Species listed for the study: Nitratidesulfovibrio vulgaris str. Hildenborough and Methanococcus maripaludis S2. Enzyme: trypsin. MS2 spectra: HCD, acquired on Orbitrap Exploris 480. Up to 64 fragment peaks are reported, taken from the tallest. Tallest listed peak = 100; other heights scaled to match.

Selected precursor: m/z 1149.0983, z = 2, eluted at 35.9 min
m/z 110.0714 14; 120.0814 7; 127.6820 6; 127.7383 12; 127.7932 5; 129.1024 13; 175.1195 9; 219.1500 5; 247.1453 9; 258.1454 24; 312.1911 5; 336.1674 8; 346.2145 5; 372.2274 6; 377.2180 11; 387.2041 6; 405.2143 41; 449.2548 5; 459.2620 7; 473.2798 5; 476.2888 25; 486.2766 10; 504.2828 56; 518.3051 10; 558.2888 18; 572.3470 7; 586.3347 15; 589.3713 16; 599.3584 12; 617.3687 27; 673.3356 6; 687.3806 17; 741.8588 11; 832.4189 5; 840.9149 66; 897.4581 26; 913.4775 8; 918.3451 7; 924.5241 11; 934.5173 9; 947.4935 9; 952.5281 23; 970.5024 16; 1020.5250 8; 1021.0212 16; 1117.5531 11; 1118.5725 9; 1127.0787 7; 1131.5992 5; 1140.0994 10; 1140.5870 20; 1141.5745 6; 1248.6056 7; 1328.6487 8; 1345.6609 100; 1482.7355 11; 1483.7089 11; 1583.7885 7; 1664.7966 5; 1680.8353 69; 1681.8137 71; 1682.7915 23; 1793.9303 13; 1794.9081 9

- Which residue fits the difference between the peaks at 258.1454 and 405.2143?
  Spacing 147.0689 -> phenylalanine (F), residue mass 147.0684.

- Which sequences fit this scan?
  TGVFVLPTHPMFGPETPSLNR 99%

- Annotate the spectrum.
  110.0714	imm. H
120.0814	imm. F
175.1195	y1
219.1500	int VF-CO
247.1453	int VF
258.1454	b3
312.1911	int LPT
336.1674	int PTH
346.2145	int VFV
377.2180	a4
387.2041	b4-H2O
405.2143	b4
449.2548	int LPTH
476.2888	a5
486.2766	b5-H2O
504.2828	b5
586.3347	y5
589.3713	a6
599.3584	b6-H2O
617.3687	b6
673.3356	y12(2+)
687.3806	y6
741.8588	y13(2+)
840.9149	y15(2+)
897.4581	y16(2+)
913.4775	y8
934.5173	b9-H2O
952.5281	b9
970.5024	y9
1020.5250	y18(2+)
1021.0212	y18(2+) iso1
1140.0994	p-H2O(2+)
1140.5870	p-NH3(2+)
1248.6056	y11
1345.6609	y12
1680.8353	y15

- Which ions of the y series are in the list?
  y1, y5, y6, y8, y9, y11, y12, y13, y15, y16 and y18.

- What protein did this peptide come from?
  Prephenate dehydrogenase (tyrA, Q6LX39, Methanococcus maripaludis), residues 108 to 128.

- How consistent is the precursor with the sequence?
  theoretical_mz=1149.0910; error=+6.4 ppm.